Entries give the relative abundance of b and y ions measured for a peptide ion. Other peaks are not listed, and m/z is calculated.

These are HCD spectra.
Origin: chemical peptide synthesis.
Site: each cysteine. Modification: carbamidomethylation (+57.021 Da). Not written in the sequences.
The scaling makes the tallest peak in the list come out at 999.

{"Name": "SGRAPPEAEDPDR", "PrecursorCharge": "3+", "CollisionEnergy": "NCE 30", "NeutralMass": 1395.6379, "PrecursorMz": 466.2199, "MZ": [175.119, 186.603, 194.103, 235.130, 251.616, 283.656, 290.146, 301.162, 348.177, 372.199, 383.696, 387.199, 448.217, 469.252, 502.226, 513.230, 631.268, 695.347, 702.305, 766.384, 831.348, 928.401, 1010.454], "height": [190, 30, 140, 649, 30, 330, 30, 60, 170, 190, 110, 999, 10, 130, 300, 20, 280, 490, 360, 180, 100, 50, 20], "label": ["y1", "b4++", "y3++", "b5++", "y4++", "b6++", "y2", "b3", "b7++", "b4", "b8++", "y3", "b9++", "b5", "y4", "y9++", "y5", "b7", "y6", "b8", "y7", "y8", "b10"]}

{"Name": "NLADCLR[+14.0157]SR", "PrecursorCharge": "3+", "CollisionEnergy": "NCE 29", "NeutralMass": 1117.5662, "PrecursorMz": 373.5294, "MZ": [175.119, 216.638, 228.134, 262.151, 273.180, 353.195, 410.708, 446.227, 502.769], "height": [40, 130, 50, 60, 70, 579, 480, 999, 160], "label": ["y1", "y3++", "b2", "y2", "y4++", "y5++", "y6++", "y7++", "y8++"]}

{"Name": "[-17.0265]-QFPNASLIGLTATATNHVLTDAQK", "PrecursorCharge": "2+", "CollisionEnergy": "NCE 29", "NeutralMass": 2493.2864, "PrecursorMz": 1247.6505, "MZ": [147.113, 346.208, 461.235, 470.203, 541.241, 562.283, 628.273, 675.367, 735.881, 741.357, 774.436, 820.934, 854.441, 877.476, 911.462, 934.018, 977.534, 1013.052, 1024.546, 1025.537, 1118.600, 1126.585, 1197.622, 1298.670, 1369.707, 1470.755, 1583.839, 1640.860, 1753.944, 1819.934], "height": [60, 190, 90, 210, 999, 160, 400, 200, 50, 180, 60, 160, 230, 120, 310, 130, 70, 50, 60, 110, 180, 160, 220, 280, 310, 519, 130, 739, 190, 50], "label": ["y1", "y3", "y4", "b4", "b5", "y5", "b6", "y6", "y14++", "b7", "y7", "y16++", "b8", "y17++", "b9", "y18++", "y19++", "y20++", "b10", "y9", "y22++", "y10", "y11", "y12", "y13", "y14", "y15", "y16", "y17", "b18"]}

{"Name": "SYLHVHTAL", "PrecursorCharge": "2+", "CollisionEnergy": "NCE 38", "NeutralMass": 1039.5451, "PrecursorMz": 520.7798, "MZ": [132.102, 203.139, 251.103, 304.187, 339.190, 364.187, 369.190, 395.732, 419.714, 441.246, 455.233, 501.246, 540.314, 600.314, 677.373, 737.373, 790.457, 838.421], "height": [400, 320, 999, 60, 120, 80, 519, 60, 230, 609, 60, 719, 110, 539, 260, 280, 110, 30], "label": ["y1", "y2", "b2", "y3", "y6++", "b3", "b6++", "y7++", "b7++", "y4", "b8++", "b4", "y5", "b5", "y6", "b6", "y7", "b7"]}

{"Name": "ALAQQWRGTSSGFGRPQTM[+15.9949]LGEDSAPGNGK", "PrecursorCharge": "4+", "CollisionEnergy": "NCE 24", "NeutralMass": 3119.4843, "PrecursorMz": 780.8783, "MZ": [185.128, 236.629, 256.166, 384.224, 427.735, 472.251, 506.770, 512.283, 522.751, 543.289, 550.286, 593.802, 622.313, 630.321, 693.006, 745.348, 792.722, 802.408, 808.384, 865.910, 870.410, 874.390, 913.096, 914.964, 931.412, 939.444, 955.783, 965.488, 967.955, 979.462, 1011.471, 1039.005, 1044.496, 1054.987, 1095.547, 1099.564, 1124.058, 1134.021], "height": [406, 62, 125, 62, 62, 375, 94, 62, 31, 62, 94, 31, 62, 125, 62, 187, 62, 94, 94, 156, 343, 94, 343, 62, 125, 156, 406, 31, 219, 999, 219, 94, 62, 156, 62, 94, 31, 31], "label": ["b2", "y5++", "b3", "b4", "b7++", "y5", "b9++", "b5", "y11++", "y6", "b10++", "b11++", "b12++", "y7", "b19+++", "y8", "b22+++", "b15++", "y24+++", "y17++", "y25+++", "y9", "y26+++", "b17++", "y10", "y18++", "y27+++", "b18++", "y19++", "y28+++", "y20++", "b19++", "y11", "y21++", "b20++", "b10", "b21++", "y23++"]}

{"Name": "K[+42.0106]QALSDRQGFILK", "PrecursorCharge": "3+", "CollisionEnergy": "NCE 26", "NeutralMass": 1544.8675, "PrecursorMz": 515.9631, "MZ": [147.113, 260.197, 299.171, 370.208, 431.269, 483.293, 488.782, 513.770, 532.298, 587.304, 588.840, 624.359, 643.846, 688.388, 700.388, 1173.601, 1286.685], "height": [80, 50, 210, 60, 50, 10, 10, 30, 90, 110, 140, 999, 60, 280, 10, 20, 10], "label": ["y1", "y2", "b2", "b3", "y7++", "b4", "y8++", "b9++", "y9++", "b10++", "y10++", "y11++", "b11++", "y12++", "b12++", "b10", "b11"]}

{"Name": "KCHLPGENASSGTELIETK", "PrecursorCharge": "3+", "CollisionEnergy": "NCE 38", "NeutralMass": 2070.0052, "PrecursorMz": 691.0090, "MZ": [147.113, 248.160, 289.133, 347.179, 377.203, 411.700, 426.192, 468.721, 490.287, 504.240, 539.276, 603.371, 732.414, 822.393, 833.461, 890.483, 936.436, 977.515, 1064.547, 1135.584], "height": [605, 771, 136, 91, 590, 348, 257, 469, 530, 242, 999, 439, 212, 242, 151, 378, 136, 348, 393, 91], "label": ["y1", "y2", "b2", "b6++", "y3", "b7++", "b3", "b8++", "y4", "b9++", "b4", "y5", "y6", "b7", "y7", "y8", "b8", "y9", "y10", "y11"]}

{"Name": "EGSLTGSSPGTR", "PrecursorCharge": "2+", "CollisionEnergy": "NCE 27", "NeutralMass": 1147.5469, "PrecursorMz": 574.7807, "MZ": [175.119, 187.071, 274.103, 333.188, 381.691, 387.187, 430.241, 438.233, 481.749, 488.235, 517.273, 545.257, 604.305, 632.289, 661.326, 719.321, 762.374, 875.458, 962.490], "height": [20, 30, 180, 20, 30, 60, 240, 30, 20, 70, 190, 10, 180, 10, 999, 10, 889, 80, 20], "label": ["y1", "b2", "b3", "y3", "y8++", "b4", "y4", "y9++", "y10++", "b5", "y5", "b6", "y6", "b7", "y7", "b8", "y8", "y9", "y10"]}

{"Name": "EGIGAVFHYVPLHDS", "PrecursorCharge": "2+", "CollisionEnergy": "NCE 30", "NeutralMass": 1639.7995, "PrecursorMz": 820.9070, "MZ": [187.071, 221.077, 300.155, 357.177, 358.136, 428.214, 471.220, 484.235, 527.282, 557.769, 568.273, 585.801, 607.304, 642.822, 667.341, 671.333, 674.351, 710.872, 727.875, 756.386, 768.386, 811.410, 830.404, 967.463, 974.473, 1073.542, 1114.532, 1170.594, 1213.600, 1283.678, 1341.659], "height": [110, 20, 40, 40, 789, 110, 80, 50, 60, 50, 999, 30, 40, 40, 160, 120, 40, 110, 30, 40, 150, 170, 120, 180, 270, 470, 200, 30, 80, 300, 100], "label": ["b2", "y2", "b3", "b4", "y3", "b5", "y4", "y8++", "b6", "y9++", "y5", "b11++", "y10++", "y11++", "y6", "y12++", "b7", "b13++", "y13++", "y14++", "b14++", "b8", "y7", "y8", "b9", "b10", "y9", "b11", "y10", "b12", "y12"]}